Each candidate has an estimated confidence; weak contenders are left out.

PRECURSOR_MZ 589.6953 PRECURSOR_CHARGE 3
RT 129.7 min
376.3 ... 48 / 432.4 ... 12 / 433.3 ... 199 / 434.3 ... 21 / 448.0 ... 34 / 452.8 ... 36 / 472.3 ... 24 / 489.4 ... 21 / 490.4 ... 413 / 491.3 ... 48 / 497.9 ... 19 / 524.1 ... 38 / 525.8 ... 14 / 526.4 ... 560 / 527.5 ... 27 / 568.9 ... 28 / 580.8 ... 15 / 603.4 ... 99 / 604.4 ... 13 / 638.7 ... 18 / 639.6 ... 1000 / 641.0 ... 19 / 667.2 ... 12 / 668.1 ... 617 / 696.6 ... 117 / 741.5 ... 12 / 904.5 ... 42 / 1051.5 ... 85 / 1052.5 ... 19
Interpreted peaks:
  376.3 y1+ +K(+229.16)
  433.3 y2+ +G
  490.4 y3+ +G
  603.4 y4+ +L
  904.5 b6+
  452.8 b6++
  1051.5 b7+ +F
  526.4 b7++
  639.6 b9++ +IL
  668.1 b10++ +G
  696.6 b11++ +G
  472.3 y3-H2O+
  434.3 y2+ isotope
  491.3 y3+ isotope
  604.4 y4+ isotope
  1052.5 b7+ isotope
Leading candidate: (+229.16)-IMAPVYFILGGK(+229.16), probability 0.99
Modifications: a TMT 6/10/11-plex tag on the N-terminus and a TMT 6/10/11-plex tag on K12
Explained intensity: 93%
Cleavages seen: 6 of 11
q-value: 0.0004
Protein: Acid ceramidase (Asah1, Q9WV54)
Protein's organism: Mus musculus
Order not shown by the fragments: I1-Y6

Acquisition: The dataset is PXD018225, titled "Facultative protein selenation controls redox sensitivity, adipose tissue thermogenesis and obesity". Source species: Mus musculus. Digestion of the proteins employed trypsin. Spectra were recorded on LTQ Orbitrap Velos using CID fragmentation. Fragment m/z values are accurate only to about 0.5.